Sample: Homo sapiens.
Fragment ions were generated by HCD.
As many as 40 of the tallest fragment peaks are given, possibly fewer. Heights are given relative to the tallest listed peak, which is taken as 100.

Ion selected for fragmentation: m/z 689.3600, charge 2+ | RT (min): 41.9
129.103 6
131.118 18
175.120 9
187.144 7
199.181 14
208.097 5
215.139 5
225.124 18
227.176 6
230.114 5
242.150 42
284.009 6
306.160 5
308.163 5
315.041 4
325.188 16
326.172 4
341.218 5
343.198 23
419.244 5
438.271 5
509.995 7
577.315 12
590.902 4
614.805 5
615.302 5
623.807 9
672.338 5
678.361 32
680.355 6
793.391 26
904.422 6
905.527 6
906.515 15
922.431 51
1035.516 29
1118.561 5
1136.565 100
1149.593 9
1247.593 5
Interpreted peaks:
- y1, 175.12
- internal-TI-CO, 187.14
- internal-TI, 215.14
- b2-NH3, 225.12
- internal-QT, 230.11
- b2, 242.15
- y2, 306.16
- b3-H2O, 325.19
- b3-NH3, 326.17
- b3, 343.20
- y3, 419.24
- b4-H2O, 438.27
- y5, 577.32
- y11-H2O++, 623.81
- y6, 678.36
- precursor-H2O++, 680.36
- y7, 793.39
- y8-H2O, 904.42
- y8, 922.43
- y9, 1035.52
- y10-H2O, 1118.56
- y10, 1136.57
- y11-NH3, 1247.59
First choice: IQTIEDTGTIMR
Estimated confidence: 99%
Modified residues: none
Formula: C57H100N16O21S
Calculated monoisotopic mass: 1376.6970 Da
Share of listed intensity explained: 77%
Bond coverage: 9 of 11